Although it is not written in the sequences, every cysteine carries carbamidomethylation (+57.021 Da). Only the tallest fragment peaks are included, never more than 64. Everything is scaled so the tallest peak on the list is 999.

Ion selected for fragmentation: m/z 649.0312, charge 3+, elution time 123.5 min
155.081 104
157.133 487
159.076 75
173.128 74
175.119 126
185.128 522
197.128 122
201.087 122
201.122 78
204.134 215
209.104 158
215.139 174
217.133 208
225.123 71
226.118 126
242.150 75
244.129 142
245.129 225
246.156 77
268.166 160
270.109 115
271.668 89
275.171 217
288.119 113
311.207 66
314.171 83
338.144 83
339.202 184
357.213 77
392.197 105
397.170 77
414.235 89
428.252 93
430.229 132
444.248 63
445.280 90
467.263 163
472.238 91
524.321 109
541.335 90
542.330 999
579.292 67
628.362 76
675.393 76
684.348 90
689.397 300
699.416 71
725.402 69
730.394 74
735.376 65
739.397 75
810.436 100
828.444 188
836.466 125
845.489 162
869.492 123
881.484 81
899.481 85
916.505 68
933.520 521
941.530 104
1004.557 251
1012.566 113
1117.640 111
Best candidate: LAESALDKIAPFFPGLAGK
Confidence: confident, 99%
Next best: none in contention
Formula: C92H145N21O25; Calculated monoisotopic mass: 1944.0720 Da; Error: -0.1 ppm; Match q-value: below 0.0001; Source protein: Glycerol-3-phosphate dehydrogenase (glpD, Q5LVH0); Taxon: Ruegeria pomeroyi; Neutral mass: 1944.072 Da; Stretches of unproven order: S4-A5, L6-K8, G15-L16, G18-K19
Annotated peaks: 204.13 is y2, 275.17 is y3, 445.28 is y5, 542.33 is y6, 271.67 is y6²⁺, 689.40 is y7, 836.47 is y8, 933.52 is y9, 467.26 is y9²⁺, 1004.56 is y10, 1117.64 is y11, 916.51 is y18²⁺, 185.13 is b2, 314.17 is b3, 472.24 is b5, 828.44 is b8, 941.53 is b9, 1012.57 is b10, 428.25 is y5-NH3, 810.44 is b8-H2O, 157.13 is a2, 444.25 is a5, 155.08 is internal PG, 159.08 is internal SA, 201.09 is internal AE, 217.13 is internal PF-CO, 242.15 is internal GLA, 244.13 is internal DK, 245.13 is internal PF, 268.17 is internal PGL, 270.11 is internal AES-H2O, 288.12 is internal AES, 339.20 is internal PGLA, 357.21 is internal LDK, 392.20 is internal PFF

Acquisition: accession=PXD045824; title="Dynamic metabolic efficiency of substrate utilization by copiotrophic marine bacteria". The study covers Alteromonas macleodii and Ruegeria pomeroyi DSS-3. Experimental condition: strain: DSS-3; material: cells; medium: glucose + acetate. Digested with trypsin. Spectrometer: Orbitrap Fusion.